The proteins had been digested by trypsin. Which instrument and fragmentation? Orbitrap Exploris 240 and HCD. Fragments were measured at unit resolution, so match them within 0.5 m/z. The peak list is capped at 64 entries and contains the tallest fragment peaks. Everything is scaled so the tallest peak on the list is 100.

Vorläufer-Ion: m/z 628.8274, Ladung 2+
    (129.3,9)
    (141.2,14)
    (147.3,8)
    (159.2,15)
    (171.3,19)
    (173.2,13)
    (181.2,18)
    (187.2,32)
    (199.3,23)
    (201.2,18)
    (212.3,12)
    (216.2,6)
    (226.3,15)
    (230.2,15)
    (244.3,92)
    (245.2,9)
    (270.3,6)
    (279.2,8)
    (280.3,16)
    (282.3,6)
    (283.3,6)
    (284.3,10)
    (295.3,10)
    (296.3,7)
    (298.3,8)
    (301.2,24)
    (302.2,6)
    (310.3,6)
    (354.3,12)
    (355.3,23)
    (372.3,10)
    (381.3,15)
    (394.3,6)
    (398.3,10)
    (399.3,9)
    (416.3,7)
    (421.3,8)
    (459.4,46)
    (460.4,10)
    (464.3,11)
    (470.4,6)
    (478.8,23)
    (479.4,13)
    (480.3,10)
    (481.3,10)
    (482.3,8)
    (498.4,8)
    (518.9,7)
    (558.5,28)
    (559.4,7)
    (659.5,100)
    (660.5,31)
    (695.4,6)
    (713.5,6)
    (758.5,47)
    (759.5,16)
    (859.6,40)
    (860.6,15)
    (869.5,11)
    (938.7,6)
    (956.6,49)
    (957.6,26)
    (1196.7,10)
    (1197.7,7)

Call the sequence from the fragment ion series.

The precursor ion (m/z 628.8274, charge 2+) has a neutral mass of 1255.640 Da.

The y ions, taken from the C-terminus, build up from water plus a proton (19.018):
y1 147.3: +128.3 = K/Q
y2 244.3: +97.0 = P
y3 372.3: +128.0 = K/Q
y4 459.4: +87.1 = S
y5 558.5: +99.1 = V
y6 659.5: +101.0 = T
y7 758.5: +99.0 = V
y8 859.6: +101.1 = T
y9 956.6: +97.0 = P
The gap from the last y ion to the whole peptide (MH+) is 300.0, which corresponds to tentatively H + Y, or N + W, order unknown

Series: b; read from: N-terminus; start: a proton (1.007):
b? 187.2: +186.2 = tentatively W, or A + D, or E + G, or S + V, order unknown
b? 301.2: +114.0 = N
b? 398.3: +97.1 = P

These steps get as far as {186.2}NPTVTVS(K/Q)P(K/Q), leaving the gaps open.

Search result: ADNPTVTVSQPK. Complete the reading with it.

AD weighs 186.064, for the gap of 186.2.
Calculated mass 1255.641 Da; observed 1255.640 Da.

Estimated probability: 0.99
Peak labels: 147.3 y1, 159.2 a2, 187.2 b2, 226.3 y2-18, 244.3 y2, 284.3 b3-17, 301.2 b3, 354.3 y3-18, 355.3 y3-17, 372.3 y3, 381.3 b4-17, 398.3 b4, 459.4 y4, 460.4 y4 13C, 478.8 y9(2+), 481.3 b5-18, 558.5 y5, 559.4 y5 13C, 659.5 y6, 660.5 y6 13C, 758.5 y7, 759.5 y7 13C, 859.6 y8, 860.6 y8 13C, 938.7 y9-18, 956.6 y9, 957.6 y9 13C